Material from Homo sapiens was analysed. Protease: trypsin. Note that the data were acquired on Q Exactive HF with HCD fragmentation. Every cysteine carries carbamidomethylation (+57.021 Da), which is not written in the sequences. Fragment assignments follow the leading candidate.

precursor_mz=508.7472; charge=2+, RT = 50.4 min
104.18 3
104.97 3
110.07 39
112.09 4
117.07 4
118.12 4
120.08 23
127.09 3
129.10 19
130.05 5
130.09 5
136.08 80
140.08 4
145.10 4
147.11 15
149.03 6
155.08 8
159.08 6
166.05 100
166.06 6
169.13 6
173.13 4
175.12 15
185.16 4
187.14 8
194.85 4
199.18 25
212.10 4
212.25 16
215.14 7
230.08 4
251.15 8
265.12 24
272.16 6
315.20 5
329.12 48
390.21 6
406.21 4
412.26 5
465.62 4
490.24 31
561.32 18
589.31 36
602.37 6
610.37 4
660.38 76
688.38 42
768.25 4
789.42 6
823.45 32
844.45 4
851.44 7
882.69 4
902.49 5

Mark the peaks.
y1 = 166.05 | y2 = 329.12 | b4 = 490.24 | b5 = 589.31 | b6 = 688.38 | b7 = 851.44 | y2-CH4SO = 265.12 | a5 = 561.32 | a6 = 660.38 | a7 = 823.45 | imm R-NH3 = 112.09 | imm F = 120.08 | imm Y = 136.08

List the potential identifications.
RGFEVVYM[Oxidation]
Estimated probability: 98%